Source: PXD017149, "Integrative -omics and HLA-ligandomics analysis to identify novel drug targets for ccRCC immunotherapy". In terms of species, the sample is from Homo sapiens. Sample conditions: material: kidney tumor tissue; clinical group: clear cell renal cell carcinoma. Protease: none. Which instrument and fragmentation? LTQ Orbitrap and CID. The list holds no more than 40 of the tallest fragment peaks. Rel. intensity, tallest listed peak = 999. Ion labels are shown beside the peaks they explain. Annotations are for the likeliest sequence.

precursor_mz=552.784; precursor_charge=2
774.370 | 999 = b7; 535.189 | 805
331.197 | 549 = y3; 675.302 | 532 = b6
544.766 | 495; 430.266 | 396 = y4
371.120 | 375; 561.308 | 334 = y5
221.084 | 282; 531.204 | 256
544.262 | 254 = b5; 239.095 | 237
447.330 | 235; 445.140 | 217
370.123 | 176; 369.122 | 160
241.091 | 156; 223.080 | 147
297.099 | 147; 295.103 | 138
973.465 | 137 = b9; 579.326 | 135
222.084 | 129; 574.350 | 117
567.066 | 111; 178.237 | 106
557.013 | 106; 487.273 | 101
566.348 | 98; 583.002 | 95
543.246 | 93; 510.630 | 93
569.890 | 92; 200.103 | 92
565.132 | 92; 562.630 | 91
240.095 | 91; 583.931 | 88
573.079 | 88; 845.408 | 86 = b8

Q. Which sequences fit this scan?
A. AEITEMVAQL (very strong, 99%)

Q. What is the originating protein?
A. FERM, ARHGEF and pleckstrin domain-containing protein 1 (FARP1, Q9Y4F1), residues 718 to 727.